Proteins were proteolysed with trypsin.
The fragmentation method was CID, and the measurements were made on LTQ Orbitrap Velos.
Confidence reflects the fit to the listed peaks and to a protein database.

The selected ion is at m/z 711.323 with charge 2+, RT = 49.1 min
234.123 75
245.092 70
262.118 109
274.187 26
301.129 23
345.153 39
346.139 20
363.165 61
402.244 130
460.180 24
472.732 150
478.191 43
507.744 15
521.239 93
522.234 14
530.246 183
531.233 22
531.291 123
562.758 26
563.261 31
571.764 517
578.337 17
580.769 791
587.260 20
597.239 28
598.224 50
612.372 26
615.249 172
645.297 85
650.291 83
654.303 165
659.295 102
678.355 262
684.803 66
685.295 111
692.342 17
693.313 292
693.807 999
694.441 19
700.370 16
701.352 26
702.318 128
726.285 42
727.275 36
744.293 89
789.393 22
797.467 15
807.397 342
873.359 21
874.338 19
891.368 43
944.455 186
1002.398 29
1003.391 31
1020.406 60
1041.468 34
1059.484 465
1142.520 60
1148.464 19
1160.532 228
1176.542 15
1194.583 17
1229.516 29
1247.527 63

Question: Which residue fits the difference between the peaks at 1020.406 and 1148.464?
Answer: Here the gap is 128.058, a match for glutamine (Q) with its residue mass of 128.059.

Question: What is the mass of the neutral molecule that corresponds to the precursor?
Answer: Result 1420.631 Da; calc: (m/z − 1.00728) × 2.

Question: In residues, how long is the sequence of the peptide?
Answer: 11 amino acid residues.

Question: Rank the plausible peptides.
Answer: NFTN[+0.9840]HQ[+0.9840]FEQVR
Chance of being right: 0.99

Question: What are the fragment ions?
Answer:
a(2) 234.123
b(2)-17 245.092
b(2) 262.118
y(2) 274.187
b(3)-18 345.153
b(3)-17 346.139
b(3) 363.165
y(3) 402.244
b(4)-18 460.180
y(7)^2 472.732
b(4) 478.191
y(8)-18^2 521.239
y(8)^2 530.246
y(4) 531.291
y(9)-18^2 571.764
y(9)^2 580.769
a(5) 587.260
b(5)-18 597.239
b(5)-17 598.224
b(5) 615.249
y(10)-18^2 645.297
y(10)^2 654.303
y(5) 678.355
parent-18^2 702.318
b(6)-18 726.285
b(6) 744.293
y(6)-18 789.393
y(6) 807.397
b(7)-18 873.359
b(7)-17 874.338
b(7) 891.368
y(7) 944.455
b(8)-18 1002.398
b(8) 1020.406
y(8)-18 1041.468
y(8) 1059.484
y(9)-18 1142.520
b(9) 1148.464
y(9) 1160.532
b(10)-18 1229.516
b(10) 1247.527

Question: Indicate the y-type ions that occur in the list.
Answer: y2, y3, y4, y5, y6, y7, y8, y9 and y10.

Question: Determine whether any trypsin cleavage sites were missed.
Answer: No site was missed.

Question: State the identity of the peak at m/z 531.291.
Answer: It is y(4) at m/z 531.291: the last 4 residues (EQVR), charge 1+.